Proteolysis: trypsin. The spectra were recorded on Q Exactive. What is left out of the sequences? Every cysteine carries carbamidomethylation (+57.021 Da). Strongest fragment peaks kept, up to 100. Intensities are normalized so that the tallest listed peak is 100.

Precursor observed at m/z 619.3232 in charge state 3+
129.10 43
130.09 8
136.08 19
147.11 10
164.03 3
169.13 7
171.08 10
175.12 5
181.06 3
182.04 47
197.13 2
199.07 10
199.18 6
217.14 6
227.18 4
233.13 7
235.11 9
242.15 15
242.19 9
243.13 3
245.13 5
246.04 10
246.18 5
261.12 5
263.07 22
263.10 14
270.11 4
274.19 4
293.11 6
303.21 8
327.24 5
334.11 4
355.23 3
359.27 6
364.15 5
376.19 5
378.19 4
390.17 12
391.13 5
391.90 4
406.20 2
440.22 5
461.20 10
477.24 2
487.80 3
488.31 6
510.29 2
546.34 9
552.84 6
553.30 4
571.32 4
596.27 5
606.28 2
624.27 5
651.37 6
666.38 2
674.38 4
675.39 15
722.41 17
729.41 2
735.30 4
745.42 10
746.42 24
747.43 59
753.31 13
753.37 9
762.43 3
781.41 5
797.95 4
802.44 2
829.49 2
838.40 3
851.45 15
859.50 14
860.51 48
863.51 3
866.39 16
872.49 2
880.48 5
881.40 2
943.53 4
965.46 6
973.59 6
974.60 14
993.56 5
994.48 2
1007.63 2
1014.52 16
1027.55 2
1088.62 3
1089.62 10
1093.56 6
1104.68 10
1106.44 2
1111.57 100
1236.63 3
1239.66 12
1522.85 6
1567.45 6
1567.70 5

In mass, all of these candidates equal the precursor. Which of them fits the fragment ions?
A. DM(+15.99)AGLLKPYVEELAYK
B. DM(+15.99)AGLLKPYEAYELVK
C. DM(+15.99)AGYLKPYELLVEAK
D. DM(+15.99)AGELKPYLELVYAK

Option B. b and y ions with a match: 9 for A, 14 for B, 5 for C and 6 for D.

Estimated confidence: confident, 99%
Marked peaks:
  147.11 y1
  246.18 y2
  359.27 y3
  488.31 y4
  651.37 y5
  722.41 y6
  851.45 y7
  1014.52 y8
  1111.57 y9
  1239.66 y10
  1522.85 y13
  263.07 b2
  334.11 b3
  391.13 b4
  129.10 y1-H2O
  130.09 y1-NH3
  1093.56 y9-H2O
  199.07 b2-CH4SO
  270.11 b3-CH4SO
  440.22 b5-CH4SO
  553.30 b6-CH4SO
  242.15 internal-AGL
  355.23 internal-AGLL
  364.15 internal-YEA
  390.17 internal-PYE
  406.20 internal-YEL
  461.20 internal-PYEA
  477.24 internal-AYEL
  624.27 internal-PYEAY
  753.31 internal-PYEAYE
  136.08 imm Y